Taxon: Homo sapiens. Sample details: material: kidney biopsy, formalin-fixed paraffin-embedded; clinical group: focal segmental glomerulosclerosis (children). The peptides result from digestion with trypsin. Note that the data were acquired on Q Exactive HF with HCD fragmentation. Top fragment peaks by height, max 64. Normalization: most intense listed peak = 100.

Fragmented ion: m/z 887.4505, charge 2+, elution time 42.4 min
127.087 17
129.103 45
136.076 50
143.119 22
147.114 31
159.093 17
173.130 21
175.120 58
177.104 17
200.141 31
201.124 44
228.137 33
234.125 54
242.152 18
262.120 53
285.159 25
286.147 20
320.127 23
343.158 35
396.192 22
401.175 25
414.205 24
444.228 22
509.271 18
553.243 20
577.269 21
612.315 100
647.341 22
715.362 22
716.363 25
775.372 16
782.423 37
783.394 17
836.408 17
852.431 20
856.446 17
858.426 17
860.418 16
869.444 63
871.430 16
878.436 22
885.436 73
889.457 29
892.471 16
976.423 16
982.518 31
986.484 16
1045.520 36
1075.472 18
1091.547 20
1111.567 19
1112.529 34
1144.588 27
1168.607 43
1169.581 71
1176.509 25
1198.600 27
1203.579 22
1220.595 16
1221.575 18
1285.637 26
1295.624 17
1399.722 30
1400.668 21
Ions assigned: 175.12 -> y1 +R, 444.23 -> y4 +GPD, 612.32 -> y6 +PA, 782.42 -> y8 +GL, 869.44 -> y9 +S, 982.52 -> y10 +L, 1111.57 -> y11 +E, 1198.60 -> y12 +S, 1285.64 -> y13 +S, 262.12 -> b2 +[Carbamidomethyl]-GF, 852.43 -> y9-17, 234.13 -> a2, 878.44 -> precursor-18^2
Peptide: [Carbamidomethyl]-GFLNSSELSGLPAGPDR, 65%
Observed mass: 1772.886 Da